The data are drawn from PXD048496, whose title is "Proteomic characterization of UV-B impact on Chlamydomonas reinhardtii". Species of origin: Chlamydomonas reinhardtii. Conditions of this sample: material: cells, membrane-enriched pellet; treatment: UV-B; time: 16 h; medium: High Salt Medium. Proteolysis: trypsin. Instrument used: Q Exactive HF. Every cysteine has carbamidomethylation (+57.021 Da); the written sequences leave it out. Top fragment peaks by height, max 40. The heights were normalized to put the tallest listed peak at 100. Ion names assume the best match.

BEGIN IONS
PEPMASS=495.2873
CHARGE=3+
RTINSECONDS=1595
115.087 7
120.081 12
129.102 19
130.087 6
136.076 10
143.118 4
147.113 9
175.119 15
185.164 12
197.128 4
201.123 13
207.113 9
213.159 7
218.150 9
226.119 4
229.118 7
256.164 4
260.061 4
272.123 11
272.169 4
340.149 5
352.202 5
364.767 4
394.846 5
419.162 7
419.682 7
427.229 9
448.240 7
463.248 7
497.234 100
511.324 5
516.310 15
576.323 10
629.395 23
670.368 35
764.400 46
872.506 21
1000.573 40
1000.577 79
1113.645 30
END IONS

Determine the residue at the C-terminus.
K, that is, lysine.

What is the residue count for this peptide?
Its length is 15 residues.

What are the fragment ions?
  147.113 y1+
  218.150 y2+
  516.310 y5+
  629.395 y6+
  872.506 y8+
  1000.577 y10+
  1113.645 y11+
  272.123 b3+
  129.102 y1-H2O+
  130.087 y1-NH3+
  201.123 y2-NH3+
  115.087 a2+
  256.164 int. AIA

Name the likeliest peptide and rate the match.
AAEVLGADKLNAIAK - very high, 99%

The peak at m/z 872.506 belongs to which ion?
Ion: y8+. m/z: 872.506. Corresponds to the last 8 residues (DKLNAIAK), charge 1+.

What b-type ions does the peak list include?
b3.